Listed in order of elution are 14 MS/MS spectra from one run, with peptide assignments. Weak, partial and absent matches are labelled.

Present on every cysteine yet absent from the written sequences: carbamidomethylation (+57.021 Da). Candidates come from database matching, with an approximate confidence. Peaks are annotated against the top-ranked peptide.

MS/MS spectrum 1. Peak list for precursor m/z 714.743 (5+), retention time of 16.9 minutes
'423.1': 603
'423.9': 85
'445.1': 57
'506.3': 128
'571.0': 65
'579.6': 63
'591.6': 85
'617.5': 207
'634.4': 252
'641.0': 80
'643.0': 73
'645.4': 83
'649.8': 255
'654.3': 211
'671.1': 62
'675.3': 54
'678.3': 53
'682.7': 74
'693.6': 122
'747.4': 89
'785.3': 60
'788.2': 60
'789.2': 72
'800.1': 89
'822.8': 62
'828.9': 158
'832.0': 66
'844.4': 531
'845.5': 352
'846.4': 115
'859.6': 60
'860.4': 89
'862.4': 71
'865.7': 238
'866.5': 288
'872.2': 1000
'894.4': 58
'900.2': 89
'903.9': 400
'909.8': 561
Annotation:
506.3,y5+
634.4,y6+ +Q
747.4,y7+ +L
844.4,y8+ +P
423.1,y8++
900.2,b15++
845.5,y8+ 13C
First choice: ETTKMVDSKHPEYDHEKPDQSEIPLQSGTNK with an M+1 precursor (prob. 90%)
Modified residues: none
Molecular formula: C151H238N42O56S
Explained intensity: 29%
Backbone bonds with an ion: 5 of 30
Protein: Protein unc-87 (unc-87, P37806)
Neutral mass: 3568.679 Da (M+1 peak)

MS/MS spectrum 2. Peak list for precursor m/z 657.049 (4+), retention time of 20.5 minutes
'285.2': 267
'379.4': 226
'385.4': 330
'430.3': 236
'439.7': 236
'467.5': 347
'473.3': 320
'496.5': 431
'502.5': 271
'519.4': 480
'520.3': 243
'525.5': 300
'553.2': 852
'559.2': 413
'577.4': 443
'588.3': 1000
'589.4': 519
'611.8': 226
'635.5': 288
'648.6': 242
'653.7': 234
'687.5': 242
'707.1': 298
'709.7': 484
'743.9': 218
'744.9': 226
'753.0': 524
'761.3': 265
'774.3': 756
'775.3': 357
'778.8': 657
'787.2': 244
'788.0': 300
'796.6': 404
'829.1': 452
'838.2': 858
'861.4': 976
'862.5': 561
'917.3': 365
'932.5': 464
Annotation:
588.3,y4+
774.3,y5+ +W
861.4,y6+ +S
932.5,y7+ +A
285.2,b2+ +HF
577.4,b9++
439.7,b10+++ +Y
709.7,b11++ +T
753.0,b12++ +S
502.5,b12+++
796.6,b13++ +S
743.9,b12-H2O++
589.4,y4+ 13C
775.3,y5+ 13C
862.5,y6+ 13C
First choice: HFNSYRPHNYTSSTASWSRYY with an M+1 precursor (prob. 99%)
Modified residues: none
Molecular formula: C119H158N34O35
Explained intensity: 45%
Backbone bonds with an ion: 10 of 20
Protein: Uncharacterized protein (CELE_ZK1058.9, C9IY21)
Neutral mass: 2624.167 Da (M+1 peak)

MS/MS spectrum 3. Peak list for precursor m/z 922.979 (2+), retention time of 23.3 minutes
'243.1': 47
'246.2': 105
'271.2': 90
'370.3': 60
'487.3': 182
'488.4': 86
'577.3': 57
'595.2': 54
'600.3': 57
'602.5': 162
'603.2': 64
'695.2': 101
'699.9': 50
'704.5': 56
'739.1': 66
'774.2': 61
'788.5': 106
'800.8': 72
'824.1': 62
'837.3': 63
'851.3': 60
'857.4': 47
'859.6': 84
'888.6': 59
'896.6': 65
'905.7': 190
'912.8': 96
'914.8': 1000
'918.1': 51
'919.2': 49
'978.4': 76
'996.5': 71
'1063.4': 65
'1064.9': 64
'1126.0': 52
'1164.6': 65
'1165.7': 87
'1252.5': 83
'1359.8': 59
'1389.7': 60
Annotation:
246.2,y2+ +VK
487.3,y5+ +GLA
602.5,y6+ +N[Deamidated]
1063.4,y11+
1164.6,y12+ +T
695.2,y14++ +HS
271.2,b3+ +QAA
370.3,b4+ +V
896.6,b10+
577.3,b6-NH3+
978.4,b11-NH3+
243.1,a3+
914.8,prec-NH3++
First choice: QAAVSHSTGGVFTN[Deamidated]GLAVK (prob. 98%)
Modified residues: deamidation on N14
Molecular formula: C80H129N23O27
Explained intensity: 52%
Backbone bonds with an ion: 9 of 18
Protein: Cytochrome b-c1 complex subunit Rieske, mitochondrial (isp-1, O44512)
Neutral mass: 1843.943 Da

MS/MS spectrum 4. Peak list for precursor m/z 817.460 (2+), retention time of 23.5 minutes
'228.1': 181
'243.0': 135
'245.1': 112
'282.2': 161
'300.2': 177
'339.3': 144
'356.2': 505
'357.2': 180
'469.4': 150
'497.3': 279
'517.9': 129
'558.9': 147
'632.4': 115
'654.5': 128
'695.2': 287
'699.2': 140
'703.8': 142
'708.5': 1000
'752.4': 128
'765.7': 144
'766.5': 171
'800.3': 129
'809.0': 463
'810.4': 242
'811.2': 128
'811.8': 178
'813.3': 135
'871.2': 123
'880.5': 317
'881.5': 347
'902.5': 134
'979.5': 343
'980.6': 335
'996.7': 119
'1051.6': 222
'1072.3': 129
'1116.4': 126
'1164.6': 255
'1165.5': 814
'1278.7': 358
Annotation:
880.5,y7+
979.5,y8+ +V
1164.6,y10+ +NA
228.1,b2+ +LN
356.2,b3+ +Q
469.4,b4+ +I
654.5,b6+ +NA
339.3,b3-NH3+
First choice: LNQINAVAEYKLTR with an M+1 precursor (prob. 99%)
Modified residues: none
Molecular formula: C72H121N21O22
Explained intensity: 21%
Backbone bonds with an ion: 5 of 13
Neutral mass: 1632.905 Da (M+1 peak)

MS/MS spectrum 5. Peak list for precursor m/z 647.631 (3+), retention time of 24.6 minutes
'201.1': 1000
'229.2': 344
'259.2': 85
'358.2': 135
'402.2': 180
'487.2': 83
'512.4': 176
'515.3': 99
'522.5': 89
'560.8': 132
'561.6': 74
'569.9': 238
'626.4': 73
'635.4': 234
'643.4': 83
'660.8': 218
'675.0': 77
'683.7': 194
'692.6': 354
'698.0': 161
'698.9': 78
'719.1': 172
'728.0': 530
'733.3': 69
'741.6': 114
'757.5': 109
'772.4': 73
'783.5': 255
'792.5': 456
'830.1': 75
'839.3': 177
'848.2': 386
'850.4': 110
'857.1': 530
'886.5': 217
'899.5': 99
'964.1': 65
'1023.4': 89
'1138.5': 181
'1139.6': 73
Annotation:
402.2,y4+
515.3,y5+ +L
643.4,y6+ +Q
757.5,y7+ +N
886.5,y8+ +E
1023.4,y9+ +H
512.4,y9++
1138.5,y10+ +N[Deamidated]
569.9,y10++
635.4,y11++ +M
692.6,y12++ +N
728.0,y13++ +A
792.5,y14++ +E
857.1,y15++ +E
229.2,b2+ +DL
358.2,b3+ +E
487.2,b4+ +E
560.8,y10-H2O++
783.5,y14-H2O++
201.1,a2+
1139.6,y10+ 13C
First choice: DLEEANMN[Deamidated]HENQLGGLR (prob. 95%)
Modified residues: deamidation on N8
Molecular formula: C78H125N25O31S
Explained intensity: 70%
Backbone bonds with an ion: 12 of 16
Protein: Myosin-4 (unc-54, P02566)
Neutral mass: 1939.871 Da

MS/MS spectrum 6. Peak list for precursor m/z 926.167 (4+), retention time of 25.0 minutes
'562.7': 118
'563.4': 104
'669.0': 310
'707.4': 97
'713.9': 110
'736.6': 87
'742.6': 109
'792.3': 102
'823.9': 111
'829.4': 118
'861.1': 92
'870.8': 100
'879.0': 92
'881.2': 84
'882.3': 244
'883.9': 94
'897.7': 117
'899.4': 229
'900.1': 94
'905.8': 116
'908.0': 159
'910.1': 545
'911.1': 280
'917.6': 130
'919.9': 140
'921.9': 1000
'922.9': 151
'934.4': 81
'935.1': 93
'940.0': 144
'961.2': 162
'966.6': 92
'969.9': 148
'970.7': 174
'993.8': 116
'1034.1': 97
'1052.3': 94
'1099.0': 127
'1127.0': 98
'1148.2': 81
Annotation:
882.3,y7+
1052.3,y9+ +GI
669.0,b11++
969.9,b17++
1034.1,b18++ +K
First choice: QRPREEQAEPDGTDEAEKASNM[Oxidation]YGIGCEEFLK with an M+1 precursor (prob. 85%)
Modified residues: oxidation on M22
Molecular formula: C153H238N44O59S2
Explained intensity: 14%
Backbone bonds with an ion: 5 of 31
Protein: Myosin-4 (unc-54, P02566)
Neutral mass: 3700.639 Da (M+1 peak)

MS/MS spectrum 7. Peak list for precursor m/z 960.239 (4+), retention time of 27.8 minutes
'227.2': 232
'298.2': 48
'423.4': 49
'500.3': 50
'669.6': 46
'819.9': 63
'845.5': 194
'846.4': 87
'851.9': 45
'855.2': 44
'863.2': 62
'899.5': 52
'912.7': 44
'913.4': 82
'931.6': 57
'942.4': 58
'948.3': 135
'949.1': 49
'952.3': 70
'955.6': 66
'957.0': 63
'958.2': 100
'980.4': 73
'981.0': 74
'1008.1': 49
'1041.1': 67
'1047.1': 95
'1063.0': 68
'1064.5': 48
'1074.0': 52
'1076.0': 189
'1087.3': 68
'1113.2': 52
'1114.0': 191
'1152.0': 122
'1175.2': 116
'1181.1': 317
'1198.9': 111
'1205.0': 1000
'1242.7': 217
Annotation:
845.5,y7+
423.4,y7++
912.7,y16++
980.4,y28+++
1076.0,y31+++ +SQA
1152.0,y33+++ +DL
227.2,b2+ +IL
298.2,b3+ +A
500.3,b5+ +SD
899.5,b9+
948.3,y17++ or y27+++
955.6,prec-H2O++++
846.4,y7+ 13C
First choice: ILASDLSQAPAKGATSTTTQAVSGQDYTDIPLSNMRK with an M+1 precursor (prob. 85%)
Modified residues: none
Molecular formula: C162H270N46O59S
Explained intensity: 29%
Backbone bonds with an ion: 8 of 36
Protein: Dihydrolipoyllysine-residue acetyltransferase component of pyruvate dehydrogenase complex, mitochondrial (dlat-1, Q19749)
Neutral mass: 3836.927 Da (M+1 peak)

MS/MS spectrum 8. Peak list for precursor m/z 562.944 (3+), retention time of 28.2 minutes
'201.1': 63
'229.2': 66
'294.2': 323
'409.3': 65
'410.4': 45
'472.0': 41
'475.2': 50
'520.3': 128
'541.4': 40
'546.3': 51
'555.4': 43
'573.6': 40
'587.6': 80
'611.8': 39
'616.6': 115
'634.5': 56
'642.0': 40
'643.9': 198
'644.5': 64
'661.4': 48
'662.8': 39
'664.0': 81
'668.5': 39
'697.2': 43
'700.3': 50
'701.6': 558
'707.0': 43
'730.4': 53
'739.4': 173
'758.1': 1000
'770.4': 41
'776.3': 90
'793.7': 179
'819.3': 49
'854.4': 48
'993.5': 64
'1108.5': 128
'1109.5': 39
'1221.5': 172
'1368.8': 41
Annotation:
294.2,y2+ +FK
409.3,y3+ +D
739.4,y6+ +GCI
854.4,y7+ +N[Deamidated]
587.6,y9++ +YR
643.9,y10++ +L
701.6,y11++ +D
758.1,y12++ +I
793.7,y13++ +A
993.5,y8-NH3+
First choice: TAIDLYRN[Deamidated]GCIDFK (prob. 98%)
Modified residues: deamidation on N8
Molecular formula: C74H115N19O24S
Explained intensity: 59%
Backbone bonds with an ion: 9 of 13
Protein: Uncharacterized protein (tag-18, Q22508)
Neutral mass: 1685.810 Da

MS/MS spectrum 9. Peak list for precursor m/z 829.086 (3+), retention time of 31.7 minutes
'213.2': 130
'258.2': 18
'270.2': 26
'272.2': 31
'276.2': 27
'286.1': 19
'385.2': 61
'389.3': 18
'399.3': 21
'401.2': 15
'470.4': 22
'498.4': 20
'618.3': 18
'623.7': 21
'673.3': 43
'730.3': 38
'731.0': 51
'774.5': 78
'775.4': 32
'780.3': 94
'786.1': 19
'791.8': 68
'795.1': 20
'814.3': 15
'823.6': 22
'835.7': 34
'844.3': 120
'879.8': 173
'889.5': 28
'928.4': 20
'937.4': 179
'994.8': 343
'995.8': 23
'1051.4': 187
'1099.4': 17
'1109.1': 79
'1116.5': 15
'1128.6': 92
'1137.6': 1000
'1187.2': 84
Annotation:
276.2,y2+ +EK
389.3,y3+ +L
618.3,y6+ +ASA
774.5,y8+ +GV
889.5,y9+ +N[Deamidated]
730.3,y14++
780.3,y15++ +V
844.3,y16++ +Q
879.8,y17++ +A
937.4,y18++ +D
994.8,y19++ +D
1051.4,y20++ +L
213.2,b2+ +LV
270.2,b3+ +G
385.2,b4+ +D
498.4,b5+ +L
470.4,a5+
775.4,y8+ 13C
First choice: LVGDLDDAQVDVERAN[Deamidated]GVASALEK (prob. 95%)
Modified residues: deamidation on N16
Molecular formula: C104H173N29O41
Explained intensity: 48%
Backbone bonds with an ion: 14 of 23
Protein: Myosin-4 (unc-54, P02566)
Neutral mass: 2484.236 Da

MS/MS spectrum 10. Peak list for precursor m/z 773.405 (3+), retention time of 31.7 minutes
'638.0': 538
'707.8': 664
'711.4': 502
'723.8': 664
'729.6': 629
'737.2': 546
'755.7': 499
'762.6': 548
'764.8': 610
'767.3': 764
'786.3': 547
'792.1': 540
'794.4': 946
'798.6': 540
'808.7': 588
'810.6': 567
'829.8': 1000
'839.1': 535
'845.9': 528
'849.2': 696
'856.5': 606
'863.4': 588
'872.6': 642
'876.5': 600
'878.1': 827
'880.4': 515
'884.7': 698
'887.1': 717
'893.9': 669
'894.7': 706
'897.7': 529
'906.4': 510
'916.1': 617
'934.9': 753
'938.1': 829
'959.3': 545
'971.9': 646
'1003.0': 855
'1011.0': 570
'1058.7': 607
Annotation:
729.6,y6+
794.4,y14++
893.9,y16++ +QA
1003.0,y18++ +SM
First choice: ALESMQASLETEAK[Carbamyl]GKAELLR (prob. 30%)
Neutral mass: 2317.193 Da

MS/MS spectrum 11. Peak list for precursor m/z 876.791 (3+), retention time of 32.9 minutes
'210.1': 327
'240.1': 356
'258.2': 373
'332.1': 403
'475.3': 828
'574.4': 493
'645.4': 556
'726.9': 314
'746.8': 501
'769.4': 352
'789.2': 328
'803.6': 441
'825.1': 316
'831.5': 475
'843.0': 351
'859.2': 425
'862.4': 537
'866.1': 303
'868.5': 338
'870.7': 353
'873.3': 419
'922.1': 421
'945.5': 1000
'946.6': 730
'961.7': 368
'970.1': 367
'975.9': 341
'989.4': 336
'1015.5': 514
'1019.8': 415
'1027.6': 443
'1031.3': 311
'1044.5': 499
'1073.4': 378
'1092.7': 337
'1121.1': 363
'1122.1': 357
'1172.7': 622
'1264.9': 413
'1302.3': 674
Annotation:
475.3,y5+
574.4,y6+ +V
645.4,y7+ +A
831.5,y8+ +W
945.5,y9+ +N
1044.5,y10+ +V
1172.7,y11+ +Q
1264.9,y23++
258.2,b3+ +VGT
1027.6,b18++
240.1,b3-H2O+
870.7,prec-H2O+++
946.6,y9+ 13C
First choice: VGTEWVNKGQNLEQVNWAVSGLAK with an M+1 precursor (prob. 90%)
Modified residues: none
Molecular formula: C117H183N33O36
Explained intensity: 40%
Backbone bonds with an ion: 9 of 23
Protein: Myosin-3 (myo-3, P12844)
Neutral mass: 2627.351 Da (M+1 peak)

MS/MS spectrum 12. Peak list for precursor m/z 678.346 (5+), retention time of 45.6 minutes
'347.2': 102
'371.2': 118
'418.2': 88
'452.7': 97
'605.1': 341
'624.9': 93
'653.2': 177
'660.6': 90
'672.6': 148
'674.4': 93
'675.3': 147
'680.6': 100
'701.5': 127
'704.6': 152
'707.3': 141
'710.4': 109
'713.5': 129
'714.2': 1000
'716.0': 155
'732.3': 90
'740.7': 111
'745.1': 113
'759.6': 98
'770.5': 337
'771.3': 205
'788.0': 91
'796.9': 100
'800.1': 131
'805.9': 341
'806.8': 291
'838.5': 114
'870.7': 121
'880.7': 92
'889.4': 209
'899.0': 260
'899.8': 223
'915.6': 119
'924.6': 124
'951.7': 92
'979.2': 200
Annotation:
710.4,y6+
838.5,y7+ +K
951.7,y8+ +L
605.1,y11++ +GSL
714.2,y13++ +AF
770.5,y14++ +L
805.9,y15++ +A
870.7,y16++ +E
899.0,y17++ +G
979.2,y18++ +C
653.2,y18+++
680.6,b11++
716.0,b12++ +A
924.6,b16++
371.2,b3-NH3+
915.6,b16-H2O++
First choice: QQMLKDNSLDWACGEALAFGSLLKEGIHVR with an M+1 precursor (prob. 90%)
Modified residues: only the fixed ones
Molecular formula: C148H236N42O45S2
Explained intensity: 54%
Backbone bonds with an ion: 11 of 29
Protein: 2-oxoglutarate dehydrogenase, mitochondrial (ogdh-1, O61199)
Neutral mass: 3386.694 Da (M+1 peak)

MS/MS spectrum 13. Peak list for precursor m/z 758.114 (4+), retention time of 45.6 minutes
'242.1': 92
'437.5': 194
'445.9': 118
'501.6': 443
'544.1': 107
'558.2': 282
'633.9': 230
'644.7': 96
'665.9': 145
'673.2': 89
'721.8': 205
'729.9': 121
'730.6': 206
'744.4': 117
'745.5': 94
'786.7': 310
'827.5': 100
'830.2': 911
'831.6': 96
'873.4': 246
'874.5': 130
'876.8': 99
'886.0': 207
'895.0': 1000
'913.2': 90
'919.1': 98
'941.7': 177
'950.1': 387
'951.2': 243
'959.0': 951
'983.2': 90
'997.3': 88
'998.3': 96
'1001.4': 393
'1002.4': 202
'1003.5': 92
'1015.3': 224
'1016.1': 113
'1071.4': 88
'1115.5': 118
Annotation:
1071.4,y9+
830.2,y14++
1015.3,y17++ +LQE
673.2,b5+
744.4,b6+ +A
873.4,b7+ +E
437.5,b7++
1001.4,b8+ +Q
501.6,b8++
558.2,b9++ +L
729.9,b12++ or y12++
786.7,y13++ or b13++
874.5,b7+ 13C
1002.4,b8+ 13C
First choice: N[Deamidated]YQHEAEQLQESLEEEIEGKNEILR (prob. 75%); NYQ[Deamidated]HEAEQLQESLEEEIEGKNEILR (prob. 20%)
Too few site-determining ions to place the modification firmly.
Protein: Myosin-4 (unc-54, P02566)
Neutral mass: 3028.427 Da

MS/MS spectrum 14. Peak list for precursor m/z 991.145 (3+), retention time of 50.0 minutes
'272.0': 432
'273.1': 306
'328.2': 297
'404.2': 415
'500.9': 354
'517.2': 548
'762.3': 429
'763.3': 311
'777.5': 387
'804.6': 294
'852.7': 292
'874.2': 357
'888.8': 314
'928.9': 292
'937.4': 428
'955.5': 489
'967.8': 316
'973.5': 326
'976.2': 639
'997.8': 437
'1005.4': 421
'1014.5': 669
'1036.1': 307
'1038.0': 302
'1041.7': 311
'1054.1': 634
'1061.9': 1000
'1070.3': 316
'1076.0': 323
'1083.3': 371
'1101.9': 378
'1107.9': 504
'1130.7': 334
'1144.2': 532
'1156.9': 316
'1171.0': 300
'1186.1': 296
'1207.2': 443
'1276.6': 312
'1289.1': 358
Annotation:
272.0,y2+ +PR
762.3,y7+
1276.6,y12+
404.2,b4+
517.2,b5+ +I
777.5,b7+ +PY
1171.0,y21-H2O++ or y21-NH3++
First choice: SQGMIPYQMGVNFLESQAGK[Carbamyl]TGFGQPR (prob. 35%)
Neutral mass: 2970.413 Da

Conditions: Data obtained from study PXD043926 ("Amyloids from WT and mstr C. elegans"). The sample material stems from Caenorhabditis elegans. The study profiles the amyloid proteome of Caenorhabditis elegans, comparing wild-type (N2) worms with an mstr strain. Amyloids were enriched from young adult worms and analysed by bottom-up proteomics. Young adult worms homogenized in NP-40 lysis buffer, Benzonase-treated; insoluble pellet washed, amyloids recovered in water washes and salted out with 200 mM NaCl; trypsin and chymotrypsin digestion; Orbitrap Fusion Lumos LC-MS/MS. Sample conditions: strain: N2; genotype: wild type; material: whole worms; time: young adult; extract: amyloid enrichment (water-recovered, NaCl-precipitated insoluble fraction). Proteins were cut into peptides with trypsin. Which instrument and fragmentation? Orbitrap Fusion Lumos and HCD. Expect fragment mass errors of up to 0.5 m/z.